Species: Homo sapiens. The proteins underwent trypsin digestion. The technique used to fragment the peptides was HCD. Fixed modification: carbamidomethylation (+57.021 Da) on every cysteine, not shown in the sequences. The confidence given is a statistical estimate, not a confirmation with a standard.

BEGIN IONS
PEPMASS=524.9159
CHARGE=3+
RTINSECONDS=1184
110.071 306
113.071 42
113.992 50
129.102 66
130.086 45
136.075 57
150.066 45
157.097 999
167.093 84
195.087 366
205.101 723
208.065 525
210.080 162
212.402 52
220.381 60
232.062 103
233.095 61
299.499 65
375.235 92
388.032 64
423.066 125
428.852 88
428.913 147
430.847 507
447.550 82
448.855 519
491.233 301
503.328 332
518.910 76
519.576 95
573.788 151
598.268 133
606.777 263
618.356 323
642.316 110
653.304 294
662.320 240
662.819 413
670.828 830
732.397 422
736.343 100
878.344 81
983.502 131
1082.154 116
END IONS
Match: TMGHYNHNDSLRK (99%)
Chemical formula: C65H101N23O21S | Calculated monoisotopic mass: 1571.7263 Da | Precursor error: -0.3 ppm | Cleavages seen: 8 of 12 | Protein match: RNA-binding protein 48 (RBM48, Q5RL73) | Position in protein: 234-246 | Species: Homo sapiens | Residues the ladder does not order: N6-H7, S10-K13
Annotation:
imm(H): 110.071
y1-H2O: 129.102
y1-NH3: 130.086
imm(Y): 136.075
a2: 205.101
b2: 233.095
y11+++: 447.550
y12+++: 491.233
y4: 503.328
precursor-H2O+++: 518.910
y9++: 573.788
y5: 618.356
y10++: 642.316
y11-NH3++: 662.320
y11++: 670.828
y6: 732.397
y12++: 736.343
y8: 983.502